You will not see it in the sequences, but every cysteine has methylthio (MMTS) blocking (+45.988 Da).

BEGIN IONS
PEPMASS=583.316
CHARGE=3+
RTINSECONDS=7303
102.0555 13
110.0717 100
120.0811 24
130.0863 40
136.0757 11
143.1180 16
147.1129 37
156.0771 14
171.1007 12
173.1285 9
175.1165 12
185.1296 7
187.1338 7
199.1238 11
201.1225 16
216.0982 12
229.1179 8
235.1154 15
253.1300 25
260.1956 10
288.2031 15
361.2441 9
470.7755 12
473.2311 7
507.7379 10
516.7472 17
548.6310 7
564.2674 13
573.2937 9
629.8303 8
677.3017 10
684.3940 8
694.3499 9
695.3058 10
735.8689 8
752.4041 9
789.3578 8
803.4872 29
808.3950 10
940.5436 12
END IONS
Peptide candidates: {"NEHNSILHSLLETIK": "firm, 99%"}
PTMs: none; Formula: C76H126N22O25; Calculated mass: 1746.9264 Da; Backbone bonds with an ion: 10 of 14; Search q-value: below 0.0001; Organism: Gallus gallus; Measured neutral mass: 1746.926 Da
Matched peaks: 110.07 imm H, 130.09 y1-NH3, 147.11 y1, 803.49 y7, 516.75 b9 2+, 201.12 internal-SI, 102.06 imm E, 216.10 a2, 470.78 y8 2+, 940.54 y8, 677.30 b6-H2O, 695.31 b6, 260.20 y2, 808.40 b7, 507.74 b9-H2O 2+, 573.29 b10 2+, 361.24 y3, 173.13 internal-SI-CO, 694.35 b12 2+, 629.83 b11 2+, 735.87 b13-H2O 2+, 684.39 y12 2+, 473.23 b8 2+

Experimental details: The sample originates from Gallus gallus. Conditions of this sample: strain: specific-pathogen-free White Leghorn; material: spleen; time: 4 days post-infection. The digesting enzyme was trypsin. Instrument | Q Exactive.